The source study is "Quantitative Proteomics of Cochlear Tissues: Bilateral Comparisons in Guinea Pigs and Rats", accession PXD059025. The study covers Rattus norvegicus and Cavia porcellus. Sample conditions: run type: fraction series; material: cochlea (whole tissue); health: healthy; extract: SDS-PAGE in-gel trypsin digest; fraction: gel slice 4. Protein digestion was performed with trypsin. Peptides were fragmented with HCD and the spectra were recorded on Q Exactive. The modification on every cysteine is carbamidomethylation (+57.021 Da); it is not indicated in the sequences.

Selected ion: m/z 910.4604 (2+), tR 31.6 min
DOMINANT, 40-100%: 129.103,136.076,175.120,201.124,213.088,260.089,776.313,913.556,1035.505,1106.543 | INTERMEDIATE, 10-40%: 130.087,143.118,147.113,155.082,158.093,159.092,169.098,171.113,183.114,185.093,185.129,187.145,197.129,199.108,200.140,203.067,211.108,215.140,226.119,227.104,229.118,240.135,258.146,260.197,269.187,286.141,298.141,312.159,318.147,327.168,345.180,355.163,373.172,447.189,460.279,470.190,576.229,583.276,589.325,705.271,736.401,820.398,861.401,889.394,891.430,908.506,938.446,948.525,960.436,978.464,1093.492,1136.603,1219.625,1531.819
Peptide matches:
#1 EVSDGIIAPGYEEEALK	0.98
Mods: none | Elemental formula: C80H126N18O30 | Monoisotopic mass: 1818.8887 Da | Matched intensity: 49% | Bond coverage: 9 of 16 | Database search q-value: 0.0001 | From protein: Bifunctional purine biosynthesis protein ATIC (ATIC, H0VM96) | Position in protein: 305-321 | Precursor neutral mass: 1818.906 Da | Order not fixed by the main ion series: E1-V2, S3-I6, G10-E12, E14-A15
Marked peaks: 129.10 y1-H2O, 130.09 y1-NH3, 136.08 imm. Y, 147.11 y1, 201.12 a2, 211.11 b2-H2O, 226.12 int. APG, 229.12 b2, 260.09 int. SDG, 260.20 y2, 286.14 int. DGI, 298.14 b3-H2O, 318.15 int. PGY, 373.17 int. SDGI, 447.19 int. PGYE, 460.28 y4, 470.19 b5-H2O, 576.23 int. PGYEE, 583.28 b6-H2O, 589.33 y5, 705.27 int. PGYEEE, 938.45 y8, 1035.51 y9, 1106.54 y10, 1219.63 y11